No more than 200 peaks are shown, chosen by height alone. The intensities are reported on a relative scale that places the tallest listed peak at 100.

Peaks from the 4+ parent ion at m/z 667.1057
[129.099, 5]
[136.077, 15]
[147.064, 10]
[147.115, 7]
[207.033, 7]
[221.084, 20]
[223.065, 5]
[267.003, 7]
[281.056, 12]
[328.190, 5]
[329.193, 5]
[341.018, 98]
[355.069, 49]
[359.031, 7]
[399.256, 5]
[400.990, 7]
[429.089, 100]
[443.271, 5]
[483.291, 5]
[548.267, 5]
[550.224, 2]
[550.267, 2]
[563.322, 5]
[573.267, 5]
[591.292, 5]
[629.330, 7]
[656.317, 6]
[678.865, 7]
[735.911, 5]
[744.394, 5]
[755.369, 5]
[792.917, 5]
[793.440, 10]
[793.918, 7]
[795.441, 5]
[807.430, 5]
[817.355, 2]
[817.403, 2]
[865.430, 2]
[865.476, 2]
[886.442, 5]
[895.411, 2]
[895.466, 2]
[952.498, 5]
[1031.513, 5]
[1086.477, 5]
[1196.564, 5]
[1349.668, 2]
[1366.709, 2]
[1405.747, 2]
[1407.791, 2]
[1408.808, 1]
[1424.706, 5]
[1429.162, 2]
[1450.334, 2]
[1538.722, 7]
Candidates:
  EVKEYIGYVDLVLIHSPHSNPQK [90%]
Mods: none
Bond coverage: 7 of 22
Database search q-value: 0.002
Observed mass: 2664.394 Da
Residues the ladder does not order: E1-I6, G7-V9, H15-Q22
Peak assignments: 136.077: Y immonium, 147.115: y1, 629.330: y11^2, 678.865: y12^2, 744.394: b6-H2O, 792.917: y14^2, 952.498: y17^2, 1031.513: y9, 1196.564: b10

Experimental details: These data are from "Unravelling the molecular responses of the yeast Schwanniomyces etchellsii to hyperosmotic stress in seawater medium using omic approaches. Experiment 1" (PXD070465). Schwanniomyces etchellsii was grown in freshwater-based (YPD) or seawater-based (SW-YPD) medium and sampled at different growth stages. Proteomes were compared to find molecular features behind its halotolerance. Conditions of this sample: organism: Schwanniomyces etchellsii; strain: CECT 11406; material: yeast cells. enzyme=trypsin. The instrument was TripleTOF 6600+.